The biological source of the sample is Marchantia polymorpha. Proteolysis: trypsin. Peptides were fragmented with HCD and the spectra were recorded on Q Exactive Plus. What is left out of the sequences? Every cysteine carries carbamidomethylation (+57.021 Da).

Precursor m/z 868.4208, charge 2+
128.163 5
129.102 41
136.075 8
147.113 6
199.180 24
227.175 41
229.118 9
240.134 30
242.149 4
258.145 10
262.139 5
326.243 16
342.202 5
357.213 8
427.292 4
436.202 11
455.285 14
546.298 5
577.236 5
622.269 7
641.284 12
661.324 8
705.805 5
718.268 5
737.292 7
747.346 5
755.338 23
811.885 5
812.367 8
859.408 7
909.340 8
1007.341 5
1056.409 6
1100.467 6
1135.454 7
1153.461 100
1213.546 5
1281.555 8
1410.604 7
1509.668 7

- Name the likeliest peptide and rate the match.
  LIVEKPFGDDADSSDK, probability 0.99

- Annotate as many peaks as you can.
  y1-H2O at 129.102; y1 at 147.113; a2 at 199.180; b2 at 227.175; VE internal at 229.118; EK-H2O internal at 240.134; EK internal at 258.145; y2 at 262.139; b3 at 326.243; IVE internal at 342.202; VEK internal at 357.213; a4 at 427.292; y4 at 436.202; b4 at 455.285; y11++ at 577.236; y6 at 622.269; y12++ at 641.284; y13++ at 705.805; y7 at 737.292; y14++ at 755.338; y15++ at 811.885; precursor-H2O++ at 859.408; y9 at 909.340; y10 at 1056.409; y11-H2O at 1135.454; y11 at 1153.461; y12 at 1281.555; y13 at 1410.604; y14 at 1509.668

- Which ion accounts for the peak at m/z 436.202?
  The signal at m/z 436.202 corresponds to y4, namely the last 4 residues (SSDK), charge 1+.